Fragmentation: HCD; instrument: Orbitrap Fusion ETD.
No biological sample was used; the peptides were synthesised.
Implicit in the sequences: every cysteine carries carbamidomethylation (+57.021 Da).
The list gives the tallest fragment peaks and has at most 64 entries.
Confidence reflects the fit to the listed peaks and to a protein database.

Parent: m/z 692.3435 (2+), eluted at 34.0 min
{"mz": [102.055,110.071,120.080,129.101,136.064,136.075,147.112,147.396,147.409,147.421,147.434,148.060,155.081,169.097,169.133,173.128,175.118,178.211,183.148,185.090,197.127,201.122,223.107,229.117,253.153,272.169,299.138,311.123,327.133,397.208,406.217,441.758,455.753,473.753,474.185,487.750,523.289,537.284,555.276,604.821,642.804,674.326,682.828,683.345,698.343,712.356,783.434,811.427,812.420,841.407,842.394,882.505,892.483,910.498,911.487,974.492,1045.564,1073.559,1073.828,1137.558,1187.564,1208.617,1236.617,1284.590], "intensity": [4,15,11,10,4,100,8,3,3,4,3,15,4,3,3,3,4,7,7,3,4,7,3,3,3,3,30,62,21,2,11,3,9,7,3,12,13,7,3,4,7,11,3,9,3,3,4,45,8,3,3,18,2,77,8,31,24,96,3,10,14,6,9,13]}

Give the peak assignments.
148.06: y1
311.12: y2
474.19: y3
1187.56: y9
642.80: y10(2+)
197.13: b2
698.34: b6
811.43: b7
406.22: b7(2+)
910.50: b8
455.75: b8(2+)
1073.56: b9
537.28: b9(2+)
1236.62: b10
397.21: b7-H2O(2+)
892.48: b8-H2O
169.13: a2
783.43: a7
882.51: a8
1045.56: a9
1208.62: a10
201.12: int(DL-CO)
229.12: int(DL)
299.14: int(YY-CO)
327.13: int(YY)
712.36: int(PTERDL)
102.06: immonium E
136.08: immonium Y
812.42: b7 isotope
911.49: b8 isotope

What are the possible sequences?
VPTERDLVYYE 99%

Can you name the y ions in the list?
y1, y2, y3, y9 and y10.